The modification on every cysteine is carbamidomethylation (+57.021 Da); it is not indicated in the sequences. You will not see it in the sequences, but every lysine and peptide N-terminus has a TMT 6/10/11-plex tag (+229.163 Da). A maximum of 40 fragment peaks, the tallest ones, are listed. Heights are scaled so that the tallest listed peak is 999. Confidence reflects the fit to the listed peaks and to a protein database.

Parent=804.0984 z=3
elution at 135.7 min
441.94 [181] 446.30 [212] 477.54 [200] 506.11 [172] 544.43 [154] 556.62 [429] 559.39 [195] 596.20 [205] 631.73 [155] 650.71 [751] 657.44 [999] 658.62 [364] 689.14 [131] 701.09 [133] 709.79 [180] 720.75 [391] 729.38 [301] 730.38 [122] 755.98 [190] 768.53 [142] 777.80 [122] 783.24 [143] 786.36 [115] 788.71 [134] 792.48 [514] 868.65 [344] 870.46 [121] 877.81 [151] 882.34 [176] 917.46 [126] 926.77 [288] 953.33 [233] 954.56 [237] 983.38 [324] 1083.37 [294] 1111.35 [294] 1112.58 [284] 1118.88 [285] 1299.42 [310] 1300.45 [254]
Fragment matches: b5 (657.44), y13^2 (650.71), b5 iso1 (658.62), b20^2 (983.38), y13 (1299.42), y7 (729.38), b22^2 (1083.37), b19^2 (926.77), b23^2 (1118.88), y13 iso1 (1300.45), b9 (953.33), y4 (446.30), y5 (559.39), y16-H2O^2 (755.98), b8^2 (441.94), b8 (882.34), b4 (544.43), y19^2 (877.81), y14^2 (701.09), b19-H2O^2 (917.46), y7 iso1 (730.38)
Top hit: SGVALPGAAGTPADSEAGLLEAAR (prob. 0.90)
Molecular formula: C100[13C]4H173N28[15N]O36; Mass error: +1.3 ppm; Share of listed intensity explained: 58%; Backbone bonds with an ion: 11 of 23; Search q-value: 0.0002; From protein: Inactive phospholipase C-like protein 1 (PLCL1, Q15111); Location: 47-70; Order not shown by the fragments: S1-A4, P6-A8, P12-A17, G18-L19, E21-A22

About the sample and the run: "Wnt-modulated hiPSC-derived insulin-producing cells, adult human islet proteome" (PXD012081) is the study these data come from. The sample derives from Homo sapiens. Recorded for this sample: run type: fraction series; material: hiPSC-derived pancreatic endocrine cells and adult pancreatic islets (mixed in TMT pool); extract: basic pH reversed-phase peptide fraction. The proteins underwent trypsin digestion. Acquired on Orbitrap Fusion with CID. Fragment tolerance: 0.5 m/z.